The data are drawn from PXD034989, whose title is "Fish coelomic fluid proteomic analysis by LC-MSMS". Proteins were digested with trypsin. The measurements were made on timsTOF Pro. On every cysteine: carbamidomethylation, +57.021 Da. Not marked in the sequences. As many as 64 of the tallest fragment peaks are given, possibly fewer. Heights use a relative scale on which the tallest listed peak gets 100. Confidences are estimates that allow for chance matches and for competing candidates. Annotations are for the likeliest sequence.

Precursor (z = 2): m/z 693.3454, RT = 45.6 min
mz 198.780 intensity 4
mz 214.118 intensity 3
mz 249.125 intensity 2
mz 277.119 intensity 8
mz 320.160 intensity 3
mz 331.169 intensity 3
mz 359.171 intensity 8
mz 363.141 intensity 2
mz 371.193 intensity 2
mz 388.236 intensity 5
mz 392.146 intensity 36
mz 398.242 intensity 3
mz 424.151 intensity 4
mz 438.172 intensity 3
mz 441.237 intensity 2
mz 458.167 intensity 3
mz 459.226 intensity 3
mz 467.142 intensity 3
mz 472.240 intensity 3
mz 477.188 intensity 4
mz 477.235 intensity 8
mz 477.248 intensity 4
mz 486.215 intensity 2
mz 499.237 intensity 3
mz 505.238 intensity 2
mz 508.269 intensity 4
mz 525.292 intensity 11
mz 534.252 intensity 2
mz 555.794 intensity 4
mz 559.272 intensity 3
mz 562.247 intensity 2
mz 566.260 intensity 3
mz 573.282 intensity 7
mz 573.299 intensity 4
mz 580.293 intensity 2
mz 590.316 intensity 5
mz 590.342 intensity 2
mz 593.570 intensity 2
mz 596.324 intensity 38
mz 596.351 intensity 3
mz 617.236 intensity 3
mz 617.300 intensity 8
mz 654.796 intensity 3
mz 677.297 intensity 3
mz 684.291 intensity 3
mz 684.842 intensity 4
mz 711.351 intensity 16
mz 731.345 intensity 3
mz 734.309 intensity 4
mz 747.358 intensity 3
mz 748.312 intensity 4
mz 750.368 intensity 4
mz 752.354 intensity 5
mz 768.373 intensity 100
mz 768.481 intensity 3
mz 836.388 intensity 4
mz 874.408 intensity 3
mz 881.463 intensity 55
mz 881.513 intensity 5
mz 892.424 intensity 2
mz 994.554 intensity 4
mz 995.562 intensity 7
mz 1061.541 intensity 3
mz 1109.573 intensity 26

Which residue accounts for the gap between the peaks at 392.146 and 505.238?
They sit 113.092 apart, and that matches leucine or isoleucine (L/I) (residue mass 113.084).

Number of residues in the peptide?
Peptide length = 12 residues.

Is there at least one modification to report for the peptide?
Negative.

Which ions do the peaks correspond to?
388.236: y3; 525.292: y4; 596.324: y5; 711.351: y6; 768.373: y7; 881.463: y8; 441.237: y8++; 994.554: y9; 1109.573: y10; 277.119: b2; 392.146: b3; 505.238: b4; 508.269: y4-NH3; 750.368: y7-H2O; 249.125: a2; 477.235: a4; 684.842: p-NH3++; 214.118: NV internal; 438.172: DAHN internal

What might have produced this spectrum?
FEDLLGDAHNVR, probability 99%